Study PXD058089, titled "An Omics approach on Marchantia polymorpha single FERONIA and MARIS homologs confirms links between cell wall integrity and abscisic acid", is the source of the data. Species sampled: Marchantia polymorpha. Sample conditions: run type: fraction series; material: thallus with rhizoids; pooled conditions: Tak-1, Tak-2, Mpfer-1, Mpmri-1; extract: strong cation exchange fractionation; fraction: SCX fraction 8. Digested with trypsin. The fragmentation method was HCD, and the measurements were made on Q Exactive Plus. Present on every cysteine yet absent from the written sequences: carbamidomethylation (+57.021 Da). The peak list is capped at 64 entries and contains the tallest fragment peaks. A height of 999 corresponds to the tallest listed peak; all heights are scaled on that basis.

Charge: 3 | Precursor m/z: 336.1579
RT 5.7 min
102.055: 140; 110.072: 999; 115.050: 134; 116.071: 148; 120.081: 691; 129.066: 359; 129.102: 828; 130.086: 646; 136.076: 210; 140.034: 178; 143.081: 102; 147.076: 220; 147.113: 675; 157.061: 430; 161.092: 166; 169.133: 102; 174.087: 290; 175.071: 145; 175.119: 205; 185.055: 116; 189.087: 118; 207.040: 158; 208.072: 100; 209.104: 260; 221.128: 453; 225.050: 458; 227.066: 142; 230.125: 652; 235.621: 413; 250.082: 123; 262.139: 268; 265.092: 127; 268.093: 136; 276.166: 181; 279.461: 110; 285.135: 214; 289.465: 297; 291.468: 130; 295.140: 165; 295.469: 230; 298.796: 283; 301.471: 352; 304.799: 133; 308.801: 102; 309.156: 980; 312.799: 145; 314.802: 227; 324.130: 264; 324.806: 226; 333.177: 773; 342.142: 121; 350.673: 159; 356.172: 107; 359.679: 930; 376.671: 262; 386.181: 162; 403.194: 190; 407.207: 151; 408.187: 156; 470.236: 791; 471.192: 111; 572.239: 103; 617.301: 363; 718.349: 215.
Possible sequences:
#1 NSSTFHADK - high
Calculated mass: 1005.4516 Da; Intensity explained: 61%; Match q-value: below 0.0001; From protein: PCI domain-containing protein (AXG93_4170s1120, A0A176VMY3); Residues: 755-763; Taxon: Marchantia polymorpha; Neutral mass: 1005.452 Da; Residues the ladder does not order: N1-S2
Assignments:
110.072 imm H
120.081 imm F
129.102 y1-H2O
130.086 y1-NH3
147.076 internal-SS-CO
147.113 y1
157.061 internal-SS-H2O
161.092 internal-ST-CO
174.087 a2
175.071 internal-SS
185.055 b2-NH3
189.087 internal-ST
209.104 internal-HA
235.621 y4^2
262.139 y2
285.135 internal-FH
309.156 y5^2
324.130 internal-HAD
333.177 y3
350.673 y6-H2O^2
356.172 internal-FHA
359.679 y6^2
386.181 internal-TFH
403.194 y7^2
470.236 y4
617.301 y5
718.349 y6